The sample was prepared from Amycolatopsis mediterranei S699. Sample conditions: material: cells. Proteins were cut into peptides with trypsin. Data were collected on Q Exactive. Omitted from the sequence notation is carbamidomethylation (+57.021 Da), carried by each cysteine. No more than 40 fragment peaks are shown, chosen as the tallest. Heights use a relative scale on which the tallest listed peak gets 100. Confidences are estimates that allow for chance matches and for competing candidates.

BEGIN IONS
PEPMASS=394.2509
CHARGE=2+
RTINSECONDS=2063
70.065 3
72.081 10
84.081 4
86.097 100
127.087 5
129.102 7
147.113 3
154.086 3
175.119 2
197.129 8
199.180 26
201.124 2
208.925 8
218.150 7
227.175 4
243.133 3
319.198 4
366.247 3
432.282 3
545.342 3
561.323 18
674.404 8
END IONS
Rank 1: LLELTAK, 0.99
Chemical formula: C36H66N8O11
Theoretical neutral mass: 786.4851 Da
Precursor mass error: +2.7 ppm
Matched intensity: 81%
Cleavages seen: 6 of 6
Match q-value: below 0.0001
Protein match: Monooxygenase (RAM_07135, A0A9R0NSQ1)
Species: Amycolatopsis mediterranei
Neutral mass: 786.487 Da
Residues the ladder does not order: none
Peak labels:
84.081  imm(K-NH3)
86.097  imm(L/I)
129.102  y1-H2O
147.113  y1
199.180  a2
201.124  y2-NH3
218.150  y2
227.175  b2
243.133  int. LE
319.198  y3
432.282  y4
561.323  y5
674.404  y6